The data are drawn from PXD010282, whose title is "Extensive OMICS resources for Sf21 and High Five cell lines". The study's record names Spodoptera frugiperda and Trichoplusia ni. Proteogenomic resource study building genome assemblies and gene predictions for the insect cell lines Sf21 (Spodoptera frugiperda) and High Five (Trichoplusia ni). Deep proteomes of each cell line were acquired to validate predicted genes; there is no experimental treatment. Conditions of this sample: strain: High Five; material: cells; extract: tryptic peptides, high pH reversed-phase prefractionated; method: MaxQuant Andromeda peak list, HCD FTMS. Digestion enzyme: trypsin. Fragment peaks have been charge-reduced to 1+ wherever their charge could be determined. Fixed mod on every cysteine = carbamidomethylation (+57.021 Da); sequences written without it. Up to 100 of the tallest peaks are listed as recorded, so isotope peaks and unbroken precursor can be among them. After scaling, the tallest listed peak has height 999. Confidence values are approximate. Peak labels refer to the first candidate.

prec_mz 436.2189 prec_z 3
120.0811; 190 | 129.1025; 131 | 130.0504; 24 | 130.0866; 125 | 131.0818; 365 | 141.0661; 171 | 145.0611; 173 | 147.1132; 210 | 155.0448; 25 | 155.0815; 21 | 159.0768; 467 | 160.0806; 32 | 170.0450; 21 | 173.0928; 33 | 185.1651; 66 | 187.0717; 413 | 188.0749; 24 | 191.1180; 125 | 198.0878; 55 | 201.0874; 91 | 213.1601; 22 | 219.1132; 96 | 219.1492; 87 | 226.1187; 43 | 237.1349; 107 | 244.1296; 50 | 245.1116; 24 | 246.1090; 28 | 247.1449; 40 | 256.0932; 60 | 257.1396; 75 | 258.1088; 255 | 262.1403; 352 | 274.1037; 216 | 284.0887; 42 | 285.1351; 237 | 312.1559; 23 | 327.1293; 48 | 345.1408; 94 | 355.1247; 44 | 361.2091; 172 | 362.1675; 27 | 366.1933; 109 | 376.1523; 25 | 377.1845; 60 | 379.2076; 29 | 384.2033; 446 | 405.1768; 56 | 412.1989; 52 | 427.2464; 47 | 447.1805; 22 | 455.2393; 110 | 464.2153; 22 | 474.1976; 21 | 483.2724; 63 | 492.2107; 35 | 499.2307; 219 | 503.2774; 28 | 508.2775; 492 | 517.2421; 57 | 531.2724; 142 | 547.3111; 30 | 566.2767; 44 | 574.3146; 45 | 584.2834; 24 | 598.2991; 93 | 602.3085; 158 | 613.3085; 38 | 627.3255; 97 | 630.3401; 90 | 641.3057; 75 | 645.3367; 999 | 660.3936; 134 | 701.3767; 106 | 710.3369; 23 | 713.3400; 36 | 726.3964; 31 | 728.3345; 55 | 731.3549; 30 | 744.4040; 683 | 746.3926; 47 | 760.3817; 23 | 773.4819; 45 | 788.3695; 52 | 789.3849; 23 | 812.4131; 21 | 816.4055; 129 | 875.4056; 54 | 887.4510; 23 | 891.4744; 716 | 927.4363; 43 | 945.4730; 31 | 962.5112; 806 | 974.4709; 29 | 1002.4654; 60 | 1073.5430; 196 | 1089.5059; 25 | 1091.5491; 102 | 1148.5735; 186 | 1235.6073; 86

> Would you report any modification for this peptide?
No, none to report.

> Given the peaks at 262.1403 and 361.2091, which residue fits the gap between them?
Subtraction gives 99.0688, which matches the residue mass of valine (V) (99.0684).

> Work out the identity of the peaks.
147.1132 y1; 262.1403 y2; 361.2091 y3; 508.2775 y4; 645.3367 y5; 744.4040 y6; 891.4744 y7; 962.5112 y8; 1091.5491 y9; 1148.5735 y10; 1235.6073 y11; 159.0768 b2; 345.1408 b4; 129.1025 y1-H2O; 130.0866 y1-NH3; 244.1296 y2-H2O; 245.1116 y2-NH3; 627.3255 y5-H2O; 726.3964 y6-H2O; 1073.5430 y9-H2O; 566.2767 y10-NH3²⁺; 141.0661 b2-H2O; 198.0878 b3-H2O; 327.1293 b4-H2O; 131.0818 a2; 145.0611 int(SG); 173.0928 int(EA-CO); 187.0717 int(GE); 191.1180 int(AF-CO); 201.0874 int(EA); 219.1132 int(AF); 219.1492 int(FV-CO); 237.1349 int(VH); 247.1449 int(FV); 256.0932 int(SGE-H2O); 257.1396 int(HF-CO); 258.1088 int(GEA); 274.1037 int(SGE); 285.1351 int(HF); 384.2033 int(FVH); 405.1768 int(GEAF); 455.2393 int(AFVH); 483.2724 int(VHFV); 499.2307 int(HFVD); 531.2724 int(FVHF); 120.0811 Imm-F; 160.0806 b2+i; 188.0749 int(GE)+i

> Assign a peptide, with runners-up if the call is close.
ASGEAFVHFVDK
P(correct): 99%

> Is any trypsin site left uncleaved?
No site was missed.

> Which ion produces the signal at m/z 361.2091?
m/z 361.2091 = y3; the last 3 residues (VDK), charge 1+.